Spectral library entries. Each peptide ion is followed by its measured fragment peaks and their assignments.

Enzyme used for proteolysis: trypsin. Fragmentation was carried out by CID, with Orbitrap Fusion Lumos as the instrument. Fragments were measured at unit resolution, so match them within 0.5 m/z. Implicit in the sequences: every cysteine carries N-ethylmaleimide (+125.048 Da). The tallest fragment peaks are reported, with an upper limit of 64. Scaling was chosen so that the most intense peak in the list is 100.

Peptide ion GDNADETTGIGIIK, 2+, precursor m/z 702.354
260.17 : 13 y2, 330.09 : 6 a4, 358.10 : 11 b4,
373.16 : 13 y3, 400.18 : 9, 430.13 : 87 y4,
438.16 : 6, 440.08 : 6, 443.15 : 10,
454.94 : 8 b5-H2O, 459.18 : 6, 473.02 : 12 b5,
474.22 : 9, 484.03 : 10, 499.23 : 6,
543.15 : 13 y5, 555.95 : 15, 571.84 : 6,
573.92 : 7 a6, 580.10 : 6, 583.88 : 7,
584.91 : 13 b6-NH3, 587.06 : 10, 589.05 : 8,
597.11 : 34, 600.22 : 44 y6, 602.09 : 23 b6,
607.09 : 11, 616.26 : 17 y12(2+), 617.36 : 7,
628.74 : 7, 634.77 : 6, 647.59 : 6,
657.14 : 8, 658.17 : 8, 666.11 : 12,
667.14 : 19, 668.14 : 10, 670.41 : 9,
671.70 : 8, 674.05 : 10, 674.99 : 7,
679.86 : 8, 684.14 : 100, 685.13 : 72,
686.27 : 7, 693.17 : 34 prec-H2O(2+), 767.86 : 6,
786.15 : 11 b8-H2O, 802.29 : 52 y8, 804.14 : 10 b8,
931.35 : 36 y9, 938.20 : 8, 939.16 : 8,
956.18 : 19 b10-H2O, 957.04 : 11 b10-H2O M+1, 974.22 : 42 b10,
1021.25 : 6, 1031.41 : 12 b11, 1046.44 : 68 y10,
1126.31 : 9 b12-H2O, 1144.32 : 25 b12, 1239.53 : 8 b13-H2O,
1257.52 : 23 b13
Probability: 99%

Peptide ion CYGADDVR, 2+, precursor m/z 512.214
169.11 : 5, 173.14 : 9, 199.08 : 10,
201.10 : 8 a1, 227.12 : 7, 240.09 : 12,
274.20 : 42 y2, 311.22 : 15, 339.05 : 10,
355.15 : 7, 364.10 : 71 a2, 389.16 : 5 y3,
390.50 : 28, 392.14 : 37 b2, 397.18 : 6,
399.04 : 19, 411.22 : 5, 412.02 : 8,
413.20 : 5, 419.02 : 5, 424.13 : 5,
426.23 : 7, 442.14 : 10, 444.13 : 7,
448.33 : 8, 449.06 : 8 b3, 454.44 : 7,
455.65 : 10, 461.76 : 6, 467.10 : 6,
468.29 : 13, 484.11 : 12, 485.31 : 13,
494.25 : 28, 495.29 : 12, 502.55 : 6,
503.28 : 90 prec-H2O(2+), 504.20 : 13 y4, 539.10 : 8,
556.17 : 16, 570.06 : 10, 575.25 : 14 y5,
580.06 : 18, 611.31 : 5, 631.30 : 6,
632.07 : 100, 633.03 : 9, 651.07 : 6,
669.03 : 21, 685.19 : 41, 719.28 : 5,
731.15 : 5, 731.98 : 8, 750.01 : 30,
778.31 : 7 y7-NH3, 784.17 : 18, 790.47 : 4,
797.30 : 26, 821.11 : 13, 822.12 : 9,
823.28 : 49, 855.40 : 40, 877.38 : 15,
926.33 : 7
Probability: 98%

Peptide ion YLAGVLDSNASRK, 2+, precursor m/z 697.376
249.16 : 12 a2, 277.18 : 9 b2, 292.04 : 7,
303.19 : 7 y2, 391.07 : 8, 405.18 : 6 b4,
459.16 : 8, 461.30 : 13 y4, 476.24 : 24 a5,
477.83 : 8, 501.06 : 6, 504.07 : 16 b5,
523.87 : 29 y10(2+), 532.28 : 9, 537.51 : 7,
540.86 : 7, 541.67 : 10, 546.42 : 36,
550.89 : 12, 555.04 : 17, 555.69 : 28,
559.22 : 100 y11(2+), 575.12 : 7 y5, 589.07 : 15,
590.46 : 10, 595.79 : 6, 604.96 : 37,
615.65 : 9, 617.23 : 8 b6, 644.42 : 7,
648.37 : 7, 654.17 : 42, 660.80 : 13,
662.16 : 69 y6, 669.52 : 50, 674.75 : 8,
679.45 : 80, 685.54 : 14, 688.06 : 16 prec-H2O(2+),
688.84 : 8, 691.28 : 9, 732.25 : 17 b7,
750.74 : 6, 752.13 : 23, 753.25 : 13,
759.48 : 6, 777.13 : 42 y7, 815.30 : 7,
845.25 : 7, 881.24 : 46, 882.36 : 38,
890.36 : 81 y8, 891.35 : 7 y8 M+1, 916.29 : 8 b9-NH3,
958.16 : 6, 972.32 : 14 y9-NH3, 973.48 : 16,
980.27 : 22, 981.34 : 22, 989.49 : 10 y9,
1046.51 : 14 y10, 1102.44 : 16, 1117.59 : 37 y11,
1247.57 : 7 b12
Probability: 99%